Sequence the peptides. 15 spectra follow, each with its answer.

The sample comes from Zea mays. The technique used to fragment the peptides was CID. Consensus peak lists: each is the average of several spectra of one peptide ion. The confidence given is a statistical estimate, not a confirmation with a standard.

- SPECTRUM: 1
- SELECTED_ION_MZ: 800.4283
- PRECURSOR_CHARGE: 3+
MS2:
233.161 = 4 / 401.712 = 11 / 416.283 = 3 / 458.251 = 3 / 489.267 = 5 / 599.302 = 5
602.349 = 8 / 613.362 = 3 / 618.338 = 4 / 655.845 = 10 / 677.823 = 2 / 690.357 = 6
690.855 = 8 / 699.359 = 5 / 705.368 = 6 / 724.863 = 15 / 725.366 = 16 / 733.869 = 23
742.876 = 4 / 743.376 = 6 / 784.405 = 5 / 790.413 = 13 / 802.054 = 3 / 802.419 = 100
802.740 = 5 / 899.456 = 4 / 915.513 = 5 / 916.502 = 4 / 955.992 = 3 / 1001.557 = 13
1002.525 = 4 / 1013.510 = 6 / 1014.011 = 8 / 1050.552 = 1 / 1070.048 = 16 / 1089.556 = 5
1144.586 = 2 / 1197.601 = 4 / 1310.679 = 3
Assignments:
233.161: a2
401.712: y8^2
416.283: y4
458.251: y9^2
489.267: b4
599.302: b10^2
602.349: b5
618.338: y6
655.845: b11^2
690.357: b12-18^2
690.855: b12-18^2+i
699.359: b12^2
705.368: y7
733.869: b13-18^2
742.876: b13^2
743.376: b13^2+i
784.405: y8-18
790.413: b14-18^2
802.419: y8
899.456: y17^2
915.513: y9
916.502: y9+i
955.992: y18^2
1002.525: y10
1013.510: y19^2
1014.011: y19^2+i
1050.552: b9-18
1070.048: y20^2
1089.556: y11
1197.601: b10
1310.679: b11
Possible peptides:
* LFLDISEHLELSSLPSSN(deam)GVLK: secure
Source protein: Methionine S-methyltransferase (MMT1, Q8W519)
Protein positions: 565-586

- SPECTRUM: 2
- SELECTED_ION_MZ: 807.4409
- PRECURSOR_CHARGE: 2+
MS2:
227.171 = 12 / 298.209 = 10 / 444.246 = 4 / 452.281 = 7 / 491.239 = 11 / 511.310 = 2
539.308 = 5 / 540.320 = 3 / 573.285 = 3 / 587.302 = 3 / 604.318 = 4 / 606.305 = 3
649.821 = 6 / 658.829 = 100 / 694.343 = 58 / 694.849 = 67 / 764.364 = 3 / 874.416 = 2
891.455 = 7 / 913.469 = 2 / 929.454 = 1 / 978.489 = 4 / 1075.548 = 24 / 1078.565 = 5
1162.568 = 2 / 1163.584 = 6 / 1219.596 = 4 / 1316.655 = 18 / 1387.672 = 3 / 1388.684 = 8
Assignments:
227.171: b2
298.209: b3
452.281: b5
491.239: y4
511.310: a6
539.308: b6
540.320: b6+i
573.285: y11-17^2
587.302: y5-17
604.318: y5
649.821: y13-18^2
658.829: y13^2
694.343: y14^2
694.849: y14^2+i
874.416: y8-17
891.455: y8
978.489: y9
1075.548: y10
1162.568: y11
1219.596: y12
1316.655: y13
1387.672: y14
Possible peptides:
* IIAPGSPSSSLLSEQK: secure

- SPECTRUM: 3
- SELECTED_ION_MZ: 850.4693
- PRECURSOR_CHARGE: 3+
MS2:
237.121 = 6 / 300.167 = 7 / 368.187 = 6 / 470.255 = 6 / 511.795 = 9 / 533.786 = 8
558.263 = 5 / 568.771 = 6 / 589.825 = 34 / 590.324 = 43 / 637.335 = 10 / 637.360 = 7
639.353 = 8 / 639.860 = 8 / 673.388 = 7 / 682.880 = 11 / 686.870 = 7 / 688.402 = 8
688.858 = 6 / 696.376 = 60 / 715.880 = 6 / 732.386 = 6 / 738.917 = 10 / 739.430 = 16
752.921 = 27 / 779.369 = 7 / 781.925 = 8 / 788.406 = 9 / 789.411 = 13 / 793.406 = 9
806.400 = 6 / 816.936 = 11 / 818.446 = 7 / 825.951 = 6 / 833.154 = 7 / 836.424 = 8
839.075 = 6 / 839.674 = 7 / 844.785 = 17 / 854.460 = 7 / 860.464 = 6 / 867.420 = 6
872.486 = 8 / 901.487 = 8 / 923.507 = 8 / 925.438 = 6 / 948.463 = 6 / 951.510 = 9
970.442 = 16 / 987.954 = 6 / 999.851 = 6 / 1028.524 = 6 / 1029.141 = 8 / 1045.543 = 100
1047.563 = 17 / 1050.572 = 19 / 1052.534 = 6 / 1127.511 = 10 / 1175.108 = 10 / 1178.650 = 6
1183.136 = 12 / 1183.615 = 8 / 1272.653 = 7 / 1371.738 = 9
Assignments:
470.255: b5
589.825: b11^2
590.324: b11^2+i
639.353: b12^2
639.860: b12^2+i
673.388: y6
696.376: b13^2
739.430: b7
752.921: b14^2
788.406: y7
844.785: p-17^3
854.460: b8
872.486: b17-18^2
901.487: y8
923.507: a9
951.510: b9
1028.524: y10-17
1045.543: y10
1050.572: b10
1178.650: b11
1183.136: y22^2
1272.653: y12
1371.738: y13
Possible peptides:
* IAGDLLRDPVQVNIGSIDELVANK: secure

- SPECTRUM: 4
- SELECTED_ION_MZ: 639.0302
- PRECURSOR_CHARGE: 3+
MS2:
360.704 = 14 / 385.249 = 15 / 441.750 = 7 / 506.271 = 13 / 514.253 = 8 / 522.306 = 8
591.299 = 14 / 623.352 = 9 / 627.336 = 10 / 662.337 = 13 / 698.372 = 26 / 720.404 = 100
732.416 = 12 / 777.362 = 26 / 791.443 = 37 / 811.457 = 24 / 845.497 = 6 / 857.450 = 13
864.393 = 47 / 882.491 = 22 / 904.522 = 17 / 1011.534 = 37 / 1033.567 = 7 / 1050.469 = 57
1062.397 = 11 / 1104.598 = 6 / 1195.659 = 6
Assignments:
360.704: y6^2
385.249: y3
441.750: b9^2
506.271: b10^2
514.253: b5
522.306: y4
623.352: y5
627.336: b6
698.372: b7
720.404: y6
791.443: y7
811.457: b8
882.491: b9
904.522: y8
1011.534: b10
1033.567: y9
1104.598: y10
1195.659: b12
Possible peptides:
* KAAQDIALAELAPTHPIR: secure

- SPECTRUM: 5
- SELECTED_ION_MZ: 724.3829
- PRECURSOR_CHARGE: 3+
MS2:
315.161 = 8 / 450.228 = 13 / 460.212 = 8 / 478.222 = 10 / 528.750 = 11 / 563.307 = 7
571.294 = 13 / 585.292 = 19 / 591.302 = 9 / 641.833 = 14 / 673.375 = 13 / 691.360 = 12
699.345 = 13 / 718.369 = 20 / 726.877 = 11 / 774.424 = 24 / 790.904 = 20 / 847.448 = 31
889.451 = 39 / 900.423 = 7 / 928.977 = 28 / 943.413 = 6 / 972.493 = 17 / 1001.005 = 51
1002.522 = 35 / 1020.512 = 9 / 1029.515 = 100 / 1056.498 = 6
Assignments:
315.161: b4
450.228: a5
460.212: b5-18
478.222: b5
528.750: b10^2
563.307: a6
585.292: b11^2
591.302: b6
641.833: b12^2
673.375: y6
691.360: y12^2
699.345: b13^2
718.369: p-18^3
726.877: y13^2
774.424: y7
790.904: y14^2
847.448: y15^2
889.451: y8
928.977: y16^2
972.493: y17^2
1001.005: y18^2
1002.522: y9
1020.512: y19-18^2
1029.515: y19^2
1056.498: b10
Possible peptides:
* LGGSYLQAHELLDTANDLLK: secure

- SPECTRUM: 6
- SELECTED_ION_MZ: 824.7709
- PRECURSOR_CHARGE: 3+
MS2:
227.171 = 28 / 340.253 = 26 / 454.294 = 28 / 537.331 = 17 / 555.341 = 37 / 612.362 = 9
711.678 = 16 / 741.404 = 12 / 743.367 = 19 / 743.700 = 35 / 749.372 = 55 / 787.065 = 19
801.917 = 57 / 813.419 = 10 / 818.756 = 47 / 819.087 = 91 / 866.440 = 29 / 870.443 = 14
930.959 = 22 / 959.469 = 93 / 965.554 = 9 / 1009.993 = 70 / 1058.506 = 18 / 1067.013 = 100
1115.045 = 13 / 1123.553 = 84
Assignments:
227.171: b2
340.253: b3
454.294: b4
537.331: b5-18
555.341: b5
612.362: b6
711.678: y20^3
741.404: b7
749.372: y21^3
787.065: y22^3
801.917: y15^2
818.756: p-18^3
819.087: p-17^3
866.440: y16^2
870.443: b8
930.959: y17^2
959.469: y18^2
965.554: y9
1009.993: y19^2
1058.506: y20-17^2
1067.013: y20^2
1115.045: y21-17^2
1123.553: y21^2
Possible peptides:
* ILLNTGEEPTQSSHGLLSTIAYK: probable

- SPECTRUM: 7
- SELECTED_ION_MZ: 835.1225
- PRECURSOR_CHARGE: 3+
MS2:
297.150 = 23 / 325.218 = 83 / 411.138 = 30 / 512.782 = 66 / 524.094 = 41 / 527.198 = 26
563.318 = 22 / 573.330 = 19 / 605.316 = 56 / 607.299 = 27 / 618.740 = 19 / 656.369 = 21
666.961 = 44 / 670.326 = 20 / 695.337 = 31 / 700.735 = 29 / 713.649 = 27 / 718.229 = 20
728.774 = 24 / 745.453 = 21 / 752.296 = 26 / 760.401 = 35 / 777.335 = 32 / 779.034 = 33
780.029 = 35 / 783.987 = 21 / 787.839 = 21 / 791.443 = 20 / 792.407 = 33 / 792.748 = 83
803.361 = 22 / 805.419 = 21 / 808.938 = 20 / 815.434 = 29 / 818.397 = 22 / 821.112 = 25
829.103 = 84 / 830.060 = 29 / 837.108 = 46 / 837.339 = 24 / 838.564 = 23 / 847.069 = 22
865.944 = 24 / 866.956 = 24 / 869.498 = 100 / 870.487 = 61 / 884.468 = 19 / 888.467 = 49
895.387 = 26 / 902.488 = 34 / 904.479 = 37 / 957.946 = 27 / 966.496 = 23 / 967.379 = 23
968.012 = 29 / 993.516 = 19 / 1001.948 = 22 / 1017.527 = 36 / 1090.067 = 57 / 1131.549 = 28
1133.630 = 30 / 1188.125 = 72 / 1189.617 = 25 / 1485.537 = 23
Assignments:
325.218: b3
573.330: b5
656.369: b6-18
792.407: y21^3
792.748: y21^3+i
829.103: p-18^3
865.944: y15^2
888.467: b8
993.516: y9
1090.067: y19^2
1188.125: y21^2
Possible peptides:
* KPVFTTVDQLRPQTHGHTLTAR: probable

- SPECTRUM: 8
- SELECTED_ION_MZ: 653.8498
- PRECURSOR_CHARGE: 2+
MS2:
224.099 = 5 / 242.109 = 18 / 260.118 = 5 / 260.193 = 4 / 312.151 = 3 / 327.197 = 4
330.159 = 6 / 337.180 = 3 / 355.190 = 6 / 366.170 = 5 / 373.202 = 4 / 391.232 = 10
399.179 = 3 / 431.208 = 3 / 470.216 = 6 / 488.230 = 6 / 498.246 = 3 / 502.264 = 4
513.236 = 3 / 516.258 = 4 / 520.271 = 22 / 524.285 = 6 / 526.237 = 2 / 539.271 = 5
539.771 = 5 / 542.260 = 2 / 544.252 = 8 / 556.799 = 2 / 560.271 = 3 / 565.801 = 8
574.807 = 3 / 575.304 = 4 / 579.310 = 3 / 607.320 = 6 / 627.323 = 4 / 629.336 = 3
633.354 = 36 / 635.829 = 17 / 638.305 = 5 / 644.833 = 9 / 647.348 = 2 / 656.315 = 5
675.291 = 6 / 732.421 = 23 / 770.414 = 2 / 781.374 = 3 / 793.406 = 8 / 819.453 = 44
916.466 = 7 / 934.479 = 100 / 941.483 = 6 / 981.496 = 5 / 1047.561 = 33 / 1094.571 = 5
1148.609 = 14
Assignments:
242.109: b3-18
260.118: b3
260.193: y2
312.151: int TLD-18
330.159: int TLD
355.190: b4-18
373.202: b4
391.232: y3
431.208: int TTLD
470.216: b5-18
488.230: b5
502.264: y4-18
520.271: y4
524.285: y9^2
565.801: y10-18^2
574.807: y10^2
575.304: y10^2+i
633.354: y5
644.833: p-18^2
656.315: b7-18
732.421: y6
819.453: y7
934.479: y8
1047.561: y9
1148.609: y10
Possible peptides:
* GTTLDSVIEMLK: secure

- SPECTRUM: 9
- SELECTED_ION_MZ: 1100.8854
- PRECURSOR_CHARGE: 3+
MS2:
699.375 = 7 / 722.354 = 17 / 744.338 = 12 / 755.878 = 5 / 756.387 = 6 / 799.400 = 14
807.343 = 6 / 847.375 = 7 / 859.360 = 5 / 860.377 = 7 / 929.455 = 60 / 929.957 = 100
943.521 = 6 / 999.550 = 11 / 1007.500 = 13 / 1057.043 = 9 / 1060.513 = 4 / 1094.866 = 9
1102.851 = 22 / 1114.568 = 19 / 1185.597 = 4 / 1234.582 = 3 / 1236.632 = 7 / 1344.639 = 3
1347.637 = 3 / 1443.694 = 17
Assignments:
755.878: y15^2
756.387: y15^2+i
799.400: y16^2
847.375: b8
929.455: y18^2
929.957: y18^2+i
999.550: y10
1007.500: y20^2
1057.043: y21^2
1094.866: p-18^3
1114.568: y11
1185.597: y12
1344.639: b13
1443.694: b14
Possible peptides:
* ILNSC(cam)GSDVIEVGVPYSDPLADGPVIQASATR: probable

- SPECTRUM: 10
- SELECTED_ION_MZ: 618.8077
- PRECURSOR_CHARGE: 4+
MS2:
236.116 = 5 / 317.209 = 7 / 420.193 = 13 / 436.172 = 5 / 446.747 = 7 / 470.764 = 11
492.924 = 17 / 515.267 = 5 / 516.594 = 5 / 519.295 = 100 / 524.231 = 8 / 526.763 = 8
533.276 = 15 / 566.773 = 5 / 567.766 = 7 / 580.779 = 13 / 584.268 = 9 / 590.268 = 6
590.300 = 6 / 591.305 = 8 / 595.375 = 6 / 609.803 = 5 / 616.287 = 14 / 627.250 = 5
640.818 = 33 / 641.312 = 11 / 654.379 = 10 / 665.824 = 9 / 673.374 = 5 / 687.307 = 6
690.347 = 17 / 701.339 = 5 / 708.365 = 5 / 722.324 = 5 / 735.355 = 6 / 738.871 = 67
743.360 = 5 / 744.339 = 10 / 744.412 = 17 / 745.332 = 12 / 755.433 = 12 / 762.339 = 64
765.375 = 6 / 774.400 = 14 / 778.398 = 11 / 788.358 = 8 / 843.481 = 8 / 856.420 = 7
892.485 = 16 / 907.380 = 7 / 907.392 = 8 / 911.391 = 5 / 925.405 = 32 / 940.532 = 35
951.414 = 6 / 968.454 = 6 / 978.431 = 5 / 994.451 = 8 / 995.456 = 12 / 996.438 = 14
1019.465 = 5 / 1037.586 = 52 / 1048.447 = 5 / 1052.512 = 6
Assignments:
317.209: y3
420.193: b4
446.747: y8^2
492.924: y13^3
515.267: b5-18
516.594: y14^3
526.763: y9^2
533.276: b5
584.268: y10^2
590.300: b6
640.818: y11^2
641.312: y11^2+i
654.379: y6
687.307: b7-18
690.347: y12^2
722.324: int PVLDC(cam)H
738.871: y13^2
744.339: b8-18
745.332: b8-17
755.433: y7
762.339: b8
765.375: y14-18^2
774.400: y14^2
892.485: y8
907.392: b9-18
925.405: b9
968.454: a10
978.431: b10-18
996.438: b10
1052.512: y9
Possible peptides:
* HPGQIGN(deam)GYAPVLDC(cam)HTSHIAVK: secure
Source protein: Elongation factor 1-alpha (EF1A, Q41803)
Protein positions: 337-359

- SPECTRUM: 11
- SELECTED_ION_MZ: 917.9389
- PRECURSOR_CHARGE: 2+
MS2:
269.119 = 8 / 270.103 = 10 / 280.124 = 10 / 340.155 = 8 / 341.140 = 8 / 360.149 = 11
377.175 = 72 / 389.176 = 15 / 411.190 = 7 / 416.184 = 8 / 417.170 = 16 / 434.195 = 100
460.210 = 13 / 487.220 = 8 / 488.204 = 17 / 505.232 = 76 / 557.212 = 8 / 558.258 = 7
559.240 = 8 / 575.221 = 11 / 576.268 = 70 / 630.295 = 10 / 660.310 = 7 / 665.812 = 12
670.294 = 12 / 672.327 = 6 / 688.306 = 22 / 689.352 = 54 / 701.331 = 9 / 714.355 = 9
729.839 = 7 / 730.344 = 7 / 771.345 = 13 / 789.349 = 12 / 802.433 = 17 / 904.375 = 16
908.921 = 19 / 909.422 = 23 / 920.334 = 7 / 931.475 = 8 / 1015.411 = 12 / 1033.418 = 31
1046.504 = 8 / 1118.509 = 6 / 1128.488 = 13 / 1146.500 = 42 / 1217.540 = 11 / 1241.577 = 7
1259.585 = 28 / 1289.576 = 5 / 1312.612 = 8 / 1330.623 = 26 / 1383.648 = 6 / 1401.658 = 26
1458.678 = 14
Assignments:
269.119: int GPN
280.124: y2
340.155: int AGPN
360.149: y3-17
377.175: y3
416.184: y4-18
417.170: y4-17
434.195: y4
505.232: y5
557.212: b6-18
559.240: y6-17
575.221: b6
576.268: y6
660.310: a7
670.294: b7-18
672.327: y7-17
688.306: b7
689.352: y7
771.345: b8-18
789.349: b8
802.433: y8
904.375: b9
908.921: p-18^2
909.422: p-17^2
931.475: y9
1015.411: b10-18
1033.418: b10
1046.504: y10
1118.509: a11
1128.488: b11-18
1146.500: b11
1241.577: b12-18
1259.585: b12
1312.612: b13-18
1330.623: b13
1383.648: b14-18
1401.658: b14
1458.678: b15
Possible peptides:
* IGDDSSLTDEILAAGPNF: secure
Source protein: Phosphoenolpyruvate carboxykinase (ATP) (Q9SLZ0)
Protein positions: 649-666

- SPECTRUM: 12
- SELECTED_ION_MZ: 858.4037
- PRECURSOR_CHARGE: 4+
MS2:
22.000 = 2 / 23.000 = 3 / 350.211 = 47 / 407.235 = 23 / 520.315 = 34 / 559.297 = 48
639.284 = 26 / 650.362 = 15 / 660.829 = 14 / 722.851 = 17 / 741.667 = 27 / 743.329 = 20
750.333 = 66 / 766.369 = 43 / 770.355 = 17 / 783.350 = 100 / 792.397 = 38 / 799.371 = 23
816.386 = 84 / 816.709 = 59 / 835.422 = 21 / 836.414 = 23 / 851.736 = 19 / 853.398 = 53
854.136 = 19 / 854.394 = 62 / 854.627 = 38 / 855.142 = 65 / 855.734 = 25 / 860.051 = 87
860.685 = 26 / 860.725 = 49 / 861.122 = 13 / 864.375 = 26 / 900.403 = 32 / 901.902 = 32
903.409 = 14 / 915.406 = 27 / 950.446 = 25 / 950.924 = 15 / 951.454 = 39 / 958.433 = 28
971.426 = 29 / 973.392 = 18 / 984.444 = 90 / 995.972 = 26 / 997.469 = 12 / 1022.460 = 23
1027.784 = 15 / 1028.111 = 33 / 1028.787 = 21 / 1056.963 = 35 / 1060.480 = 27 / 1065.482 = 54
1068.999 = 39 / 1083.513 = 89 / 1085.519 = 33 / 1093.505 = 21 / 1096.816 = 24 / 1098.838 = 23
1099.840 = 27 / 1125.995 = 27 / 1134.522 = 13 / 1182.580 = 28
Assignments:
350.211: b3
407.235: b4
520.315: b5
559.297: y5
639.284: b12-18^2
750.333: b20^3
783.350: b21^3
799.371: y28^4
816.386: y14^2
835.422: b8
836.414: b8+i
853.398: y7
854.136: p-17^4
854.394: p-17^4+i
860.051: b23^3
900.403: b16^2
950.446: b9
950.924: b17^2
984.444: y8
1027.784: y27^3
1028.111: y27^3+i
1065.482: y28^3
1083.513: y9
1182.580: y10
Possible peptides:
* HVLGLEDADSEEFNKDTPNHVVMYMPEVSK: probable

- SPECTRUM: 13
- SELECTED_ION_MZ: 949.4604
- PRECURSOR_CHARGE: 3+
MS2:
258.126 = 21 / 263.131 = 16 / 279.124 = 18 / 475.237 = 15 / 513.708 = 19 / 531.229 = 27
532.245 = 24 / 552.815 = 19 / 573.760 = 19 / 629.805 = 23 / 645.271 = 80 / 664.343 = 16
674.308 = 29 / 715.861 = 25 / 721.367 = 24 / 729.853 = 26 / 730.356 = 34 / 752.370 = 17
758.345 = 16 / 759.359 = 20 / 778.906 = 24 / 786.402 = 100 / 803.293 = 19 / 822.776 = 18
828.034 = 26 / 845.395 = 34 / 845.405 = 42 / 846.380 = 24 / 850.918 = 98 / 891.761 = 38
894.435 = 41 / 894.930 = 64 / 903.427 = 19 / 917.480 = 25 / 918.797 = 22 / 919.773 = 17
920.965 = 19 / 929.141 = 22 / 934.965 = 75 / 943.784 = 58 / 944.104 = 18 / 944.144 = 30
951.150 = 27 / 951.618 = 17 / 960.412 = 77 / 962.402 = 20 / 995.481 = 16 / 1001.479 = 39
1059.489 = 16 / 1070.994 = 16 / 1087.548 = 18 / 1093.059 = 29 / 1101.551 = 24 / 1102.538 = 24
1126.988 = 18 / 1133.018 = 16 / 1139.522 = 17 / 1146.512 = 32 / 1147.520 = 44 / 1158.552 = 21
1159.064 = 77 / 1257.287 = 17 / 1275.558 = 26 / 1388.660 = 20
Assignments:
531.229: y4
573.760: y10^2
629.805: b11^2
645.271: y5
729.853: b13^2
730.356: b13^2+i
758.345: y6
786.402: b14^2
845.395: y7
850.918: b15^2
894.435: b16^2
894.930: b16^2+i
934.965: b17-18^2
943.784: p-17^3
944.104: p-17^3+i
960.412: y8
1001.479: b18^2
1059.489: y9
1101.551: b20^2
1146.512: y10
1147.520: y10+i
1158.552: b21^2
1275.558: y11
1388.660: y12
Possible peptides:
* KGHSYSEIINESLIESVDSLNPFMH: probable

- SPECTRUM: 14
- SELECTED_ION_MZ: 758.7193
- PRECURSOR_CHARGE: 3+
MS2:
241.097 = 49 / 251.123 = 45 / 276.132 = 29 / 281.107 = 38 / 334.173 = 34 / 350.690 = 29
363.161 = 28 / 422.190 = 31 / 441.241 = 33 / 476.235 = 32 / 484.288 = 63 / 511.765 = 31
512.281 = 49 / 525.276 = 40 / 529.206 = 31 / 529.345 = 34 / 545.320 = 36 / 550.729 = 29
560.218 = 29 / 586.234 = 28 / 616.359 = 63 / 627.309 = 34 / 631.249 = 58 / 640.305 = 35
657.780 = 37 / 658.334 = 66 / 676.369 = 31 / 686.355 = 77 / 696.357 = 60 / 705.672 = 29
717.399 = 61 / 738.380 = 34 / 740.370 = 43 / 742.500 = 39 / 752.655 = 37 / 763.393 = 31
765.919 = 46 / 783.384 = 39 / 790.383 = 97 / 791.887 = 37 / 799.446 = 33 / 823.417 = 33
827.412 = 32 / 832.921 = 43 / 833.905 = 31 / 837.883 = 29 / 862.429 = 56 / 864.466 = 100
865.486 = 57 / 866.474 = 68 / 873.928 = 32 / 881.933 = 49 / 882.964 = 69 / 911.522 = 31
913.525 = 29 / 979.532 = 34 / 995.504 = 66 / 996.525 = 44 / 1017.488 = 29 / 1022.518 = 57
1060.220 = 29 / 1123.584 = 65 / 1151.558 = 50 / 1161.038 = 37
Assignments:
350.690: y7-17^2
441.241: b6
484.288: a7
512.281: b7
545.320: y5
616.359: y6
696.357: b9
717.399: y7
862.429: b11-18
864.466: y8
881.933: y17^2
995.504: y9
1022.518: b13
1123.584: y10
1151.558: b14
Possible peptides:
* LGAAGAAPSPSAAEQMFTALVGEK: probable

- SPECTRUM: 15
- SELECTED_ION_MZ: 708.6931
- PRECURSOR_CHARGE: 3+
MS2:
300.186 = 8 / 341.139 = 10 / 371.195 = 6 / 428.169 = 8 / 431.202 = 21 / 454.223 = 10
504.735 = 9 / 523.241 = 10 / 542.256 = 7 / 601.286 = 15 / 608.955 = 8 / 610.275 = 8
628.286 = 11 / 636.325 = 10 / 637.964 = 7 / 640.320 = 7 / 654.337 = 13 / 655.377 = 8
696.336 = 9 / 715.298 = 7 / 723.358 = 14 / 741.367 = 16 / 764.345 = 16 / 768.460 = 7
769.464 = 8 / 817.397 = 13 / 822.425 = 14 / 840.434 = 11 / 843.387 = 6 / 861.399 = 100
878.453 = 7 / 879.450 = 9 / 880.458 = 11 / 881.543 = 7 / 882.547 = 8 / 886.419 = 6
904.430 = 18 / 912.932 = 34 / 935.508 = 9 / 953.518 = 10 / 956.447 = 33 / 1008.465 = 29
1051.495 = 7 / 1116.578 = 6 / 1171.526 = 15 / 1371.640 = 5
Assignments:
300.186: b3
341.139: int PGAD
371.195: y3
431.202: y7^2
454.223: int PGADL
504.735: y8^2
601.286: y5
608.955: y16^3
637.964: y17^3
640.320: b7
715.298: int PYTESH
764.345: y6
822.425: b9-18
840.434: b9
843.387: y7-18
861.399: y7
912.932: y16^2
935.508: b10-18
953.518: b10
956.447: y17^2
1008.465: y8
1116.578: b11
1171.526: y9
1371.640: y11
Possible peptides:
* IVSPGADLSIYFPYTESHK: secure
Source protein: Sucrose synthase 2 (SUS1, P49036)
Protein positions: 526-544